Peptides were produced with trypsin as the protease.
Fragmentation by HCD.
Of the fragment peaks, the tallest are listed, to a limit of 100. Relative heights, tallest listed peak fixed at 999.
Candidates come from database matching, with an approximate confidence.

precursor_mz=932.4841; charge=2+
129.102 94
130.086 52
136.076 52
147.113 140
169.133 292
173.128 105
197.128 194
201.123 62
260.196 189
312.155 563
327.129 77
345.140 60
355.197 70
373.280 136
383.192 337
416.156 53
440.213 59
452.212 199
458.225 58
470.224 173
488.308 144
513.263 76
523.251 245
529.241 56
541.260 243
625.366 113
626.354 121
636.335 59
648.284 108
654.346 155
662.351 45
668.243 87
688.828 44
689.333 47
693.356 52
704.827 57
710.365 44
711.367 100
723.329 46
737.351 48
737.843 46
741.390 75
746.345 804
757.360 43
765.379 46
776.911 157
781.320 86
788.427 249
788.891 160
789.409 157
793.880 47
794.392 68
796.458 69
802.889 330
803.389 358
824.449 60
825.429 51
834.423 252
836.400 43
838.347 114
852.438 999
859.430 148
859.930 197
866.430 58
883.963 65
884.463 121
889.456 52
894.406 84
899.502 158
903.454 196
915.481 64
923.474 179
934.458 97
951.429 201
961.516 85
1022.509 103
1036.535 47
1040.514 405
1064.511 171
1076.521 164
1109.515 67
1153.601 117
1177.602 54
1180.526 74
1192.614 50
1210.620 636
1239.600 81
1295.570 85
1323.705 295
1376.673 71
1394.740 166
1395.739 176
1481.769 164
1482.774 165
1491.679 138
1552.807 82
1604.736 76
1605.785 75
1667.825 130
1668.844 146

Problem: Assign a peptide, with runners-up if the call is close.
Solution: PVDASALGLHDYHDIIK
Posterior probability: 99%

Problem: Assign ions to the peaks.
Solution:
129.102 → y1-18
130.086 → y1-17
136.076 → imm. Y
147.113 → y1
169.133 → a2
197.128 → b2
260.196 → y2
312.155 → b3
345.140 → internal-DASA
355.197 → a4
373.280 → y3
383.192 → b4
416.156 → internal-HDY
452.212 → b5-18
470.224 → b5
488.308 → y4
513.263 → a6
523.251 → b6-18
529.241 → internal-LHDY
541.260 → b6
625.366 → y5
626.354 → a7
636.335 → b7-18
654.346 → b7
662.351 → y11^2
688.828 → b13^2
689.333 → b13^2 M+1
693.356 → b8-18
711.367 → b8
741.390 → y13^2
746.345 → b14^2
776.911 → y14^2
788.427 → y6
793.880 → b15-18^2
796.458 → a9
802.889 → b15^2
803.389 → b15^2 M+1
824.449 → b9
834.423 → y15^2
859.430 → b16^2
859.930 → b16^2 M+1
883.963 → y16^2
884.463 → y16^2 M+1
903.454 → y7
923.474 → precursor-18^2
961.516 → b10
1022.509 → y8-18
1040.514 → y8
1153.601 → y9
1192.614 → y10-18
1210.620 → y10
1239.600 → b12
1323.705 → y11
1394.740 → y12
1395.739 → y12 M+1
1481.769 → y13
1482.774 → y13 M+1
1491.679 → b14
1552.807 → y14
1667.825 → y15

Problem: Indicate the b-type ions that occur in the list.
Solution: b2, b3, b4, b5, b6, b7, b8, b9, b10, b12, b13, b14, b15 and b16.

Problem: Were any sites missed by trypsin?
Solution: No.